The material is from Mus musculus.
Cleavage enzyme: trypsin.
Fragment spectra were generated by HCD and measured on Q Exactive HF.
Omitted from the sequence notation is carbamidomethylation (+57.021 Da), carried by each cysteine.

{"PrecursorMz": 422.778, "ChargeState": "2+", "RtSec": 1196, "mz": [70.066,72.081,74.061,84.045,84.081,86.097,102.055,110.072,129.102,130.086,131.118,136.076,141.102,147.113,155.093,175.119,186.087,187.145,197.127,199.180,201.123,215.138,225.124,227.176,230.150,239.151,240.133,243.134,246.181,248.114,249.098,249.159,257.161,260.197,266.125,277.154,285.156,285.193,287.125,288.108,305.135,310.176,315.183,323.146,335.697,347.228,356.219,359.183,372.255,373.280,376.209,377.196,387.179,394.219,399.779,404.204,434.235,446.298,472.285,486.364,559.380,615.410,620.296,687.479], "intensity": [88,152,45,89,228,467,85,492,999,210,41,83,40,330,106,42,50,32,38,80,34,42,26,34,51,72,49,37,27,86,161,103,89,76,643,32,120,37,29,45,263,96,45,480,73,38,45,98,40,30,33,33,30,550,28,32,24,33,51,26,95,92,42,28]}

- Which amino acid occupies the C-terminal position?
  Lysine [K].

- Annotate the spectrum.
  y1 147.113, y2 260.197, y3 373.280, y4 486.364, y5 615.410, y6++ 372.255, b2 230.150, y1-H2O 129.102, y1-NH3 130.086, a1 74.061, imm. E-H2O 84.045, imm. K-NH3 84.081, imm. L/I 86.097, imm. E 102.055

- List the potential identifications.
  #1 TKEILLK	0.90

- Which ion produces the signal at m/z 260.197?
  At m/z 260.197: y2, corresponding to the last 2 residues (LK), charge 1+.

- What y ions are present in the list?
  y1, y2, y3, y4, y5 and y6.

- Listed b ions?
  b2.